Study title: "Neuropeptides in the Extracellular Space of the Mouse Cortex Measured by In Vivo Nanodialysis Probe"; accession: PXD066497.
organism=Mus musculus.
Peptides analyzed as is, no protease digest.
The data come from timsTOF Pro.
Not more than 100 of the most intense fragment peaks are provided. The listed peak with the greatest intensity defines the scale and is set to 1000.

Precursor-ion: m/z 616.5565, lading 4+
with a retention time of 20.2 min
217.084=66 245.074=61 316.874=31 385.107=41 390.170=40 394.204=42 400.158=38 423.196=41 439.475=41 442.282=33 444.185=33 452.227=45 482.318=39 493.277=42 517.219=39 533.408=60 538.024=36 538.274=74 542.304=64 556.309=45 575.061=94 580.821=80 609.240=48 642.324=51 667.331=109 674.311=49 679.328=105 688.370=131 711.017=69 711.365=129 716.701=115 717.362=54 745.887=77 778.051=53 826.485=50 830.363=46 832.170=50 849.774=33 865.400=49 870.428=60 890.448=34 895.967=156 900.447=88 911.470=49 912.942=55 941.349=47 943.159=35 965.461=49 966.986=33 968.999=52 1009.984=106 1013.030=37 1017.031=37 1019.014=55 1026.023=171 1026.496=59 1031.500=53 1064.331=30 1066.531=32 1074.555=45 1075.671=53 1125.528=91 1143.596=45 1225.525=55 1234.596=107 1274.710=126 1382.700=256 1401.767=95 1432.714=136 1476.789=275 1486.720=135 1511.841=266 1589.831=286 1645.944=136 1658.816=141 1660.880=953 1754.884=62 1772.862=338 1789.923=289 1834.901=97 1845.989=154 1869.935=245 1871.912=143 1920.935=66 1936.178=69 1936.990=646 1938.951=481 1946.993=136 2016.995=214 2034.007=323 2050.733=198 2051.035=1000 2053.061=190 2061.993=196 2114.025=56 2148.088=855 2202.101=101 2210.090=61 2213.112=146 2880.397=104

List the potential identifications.
DEAPNFEANTTIGRIRFHDFL
Posterior probability: 0.99

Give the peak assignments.
580.82 y(9)++, 1589.83 y(13)+, 1660.88 y(14)+, 1789.92 y(15)+, 1936.99 y(16)+, 969.00 y(16)++, 2051.04 y(17)+, 1026.02 y(17)++, 2148.09 y(18)+, 1074.56 y(18)++, 716.70 y(18)+++, 245.07 b(2)+, 966.99 b(17)++, 1143.60 y(9)-NH3+, 2034.01 y(17)-NH3+, 2202.10 y(19)-NH3+, 1026.50 b(18)-H2O++, 217.08 a(2)+, 400.16 internal FHD